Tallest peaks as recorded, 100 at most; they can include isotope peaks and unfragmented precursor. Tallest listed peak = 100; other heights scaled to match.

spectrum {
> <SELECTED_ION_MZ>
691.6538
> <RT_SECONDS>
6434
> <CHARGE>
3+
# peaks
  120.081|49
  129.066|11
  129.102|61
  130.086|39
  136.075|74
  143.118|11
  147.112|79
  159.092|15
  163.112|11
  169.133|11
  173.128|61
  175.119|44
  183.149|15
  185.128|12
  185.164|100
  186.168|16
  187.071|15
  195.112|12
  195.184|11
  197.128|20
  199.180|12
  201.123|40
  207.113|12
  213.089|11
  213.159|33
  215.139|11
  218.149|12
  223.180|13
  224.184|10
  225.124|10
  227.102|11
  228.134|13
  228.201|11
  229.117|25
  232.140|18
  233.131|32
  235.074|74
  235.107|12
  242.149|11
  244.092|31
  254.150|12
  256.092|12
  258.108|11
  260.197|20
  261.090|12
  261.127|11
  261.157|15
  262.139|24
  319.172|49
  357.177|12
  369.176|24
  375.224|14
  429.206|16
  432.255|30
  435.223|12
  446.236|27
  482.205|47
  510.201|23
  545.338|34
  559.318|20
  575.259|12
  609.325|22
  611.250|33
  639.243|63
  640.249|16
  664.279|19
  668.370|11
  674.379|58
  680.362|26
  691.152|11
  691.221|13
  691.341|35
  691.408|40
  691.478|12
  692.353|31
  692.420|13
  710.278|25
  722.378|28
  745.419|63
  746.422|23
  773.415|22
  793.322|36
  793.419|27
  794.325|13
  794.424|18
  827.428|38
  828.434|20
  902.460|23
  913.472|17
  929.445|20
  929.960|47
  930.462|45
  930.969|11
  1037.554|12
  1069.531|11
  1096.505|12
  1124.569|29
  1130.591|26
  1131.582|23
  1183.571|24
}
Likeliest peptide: M[+15.9949]IQM[+15.9949]AGEIADGMAYLNANK, probability 0.99
Calculated monoisotopic mass: 2071.9377 Da
Share of listed intensity explained: 22%
Cleavages seen: 10 of 18
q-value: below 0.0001
From protein: Insulin-like growth factor 1 receptor (IGF1R, P08069)
Annotation:
147.112,y1
136.075,immonium Y
129.102,y1-H2O
130.086,y1-NH3
793.322,b7
233.131,a2
722.378,y6
793.419,y7
446.236,y4
197.128,b2-CH4SO
559.318,y5
664.279,b6
794.424,y7 M+1
429.206,y4-NH3
261.157,y2
794.325,b7 M+1
1096.505,y10
261.127,b2
Looks chimeric with: SLNNQFASFIDK (2+, m/z 692.35): b2 201.123, y2 262.139, y3 375.224, y5 609.325, y6 680.362, y7 827.428, y9 1069.531, y10 1183.571

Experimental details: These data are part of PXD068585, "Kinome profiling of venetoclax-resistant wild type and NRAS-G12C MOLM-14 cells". Taxon: Homo sapiens. Cell lysates (1 mg protein) enriched on multiplexed kinase inhibitor beads, eluted, reduced/alkylated, trypsin digested, C18 desalted; 120-min C18 nanoLC gradient, Orbitrap DDA (HCD, 20 dependent scans). Digestion of the proteins employed trypsin. Acquisition details: instrument Q Exactive HF, fragmentation HCD.